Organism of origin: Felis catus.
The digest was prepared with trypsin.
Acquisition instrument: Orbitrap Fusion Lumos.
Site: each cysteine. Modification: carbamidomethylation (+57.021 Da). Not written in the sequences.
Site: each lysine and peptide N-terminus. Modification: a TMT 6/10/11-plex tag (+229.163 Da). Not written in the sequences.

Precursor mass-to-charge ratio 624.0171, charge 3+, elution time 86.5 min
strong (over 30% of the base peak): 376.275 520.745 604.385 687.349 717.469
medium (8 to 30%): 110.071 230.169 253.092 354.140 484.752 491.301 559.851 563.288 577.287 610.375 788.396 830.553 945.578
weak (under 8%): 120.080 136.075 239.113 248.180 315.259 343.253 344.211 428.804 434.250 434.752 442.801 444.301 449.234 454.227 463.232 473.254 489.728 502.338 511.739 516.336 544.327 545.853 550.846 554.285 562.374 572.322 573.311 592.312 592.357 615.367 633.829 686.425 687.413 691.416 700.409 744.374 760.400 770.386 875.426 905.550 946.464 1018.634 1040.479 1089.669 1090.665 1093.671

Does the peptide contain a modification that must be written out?
No.

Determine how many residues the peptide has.
It contains 13 residues.

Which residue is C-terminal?
Lysine, i.e. K.

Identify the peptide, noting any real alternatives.
GGEVDTHDILLDK [high]

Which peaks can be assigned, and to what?
110.071 -> immonium H | 230.169 -> intact tag | 239.113 -> internal TH | 253.092 -> internal HD | 344.211 -> b2 | 354.140 -> internal DTH | 376.275 -> y1 | 454.227 -> b7-H2O²⁺ | 463.232 -> b7²⁺ | 473.254 -> b3 | 491.301 -> y2 | 511.739 -> b8-H2O²⁺ | 520.745 -> b8²⁺ | 544.327 -> a4 | 572.322 -> b4 | 577.287 -> b9²⁺ | 604.385 -> y3 | 633.829 -> b10²⁺ | 687.349 -> b5 | 717.469 -> y4 | 760.400 -> a6 | 770.386 -> b6-H2O | 788.396 -> b6 | 830.553 -> y5 | 945.578 -> y6 | 1040.479 -> b8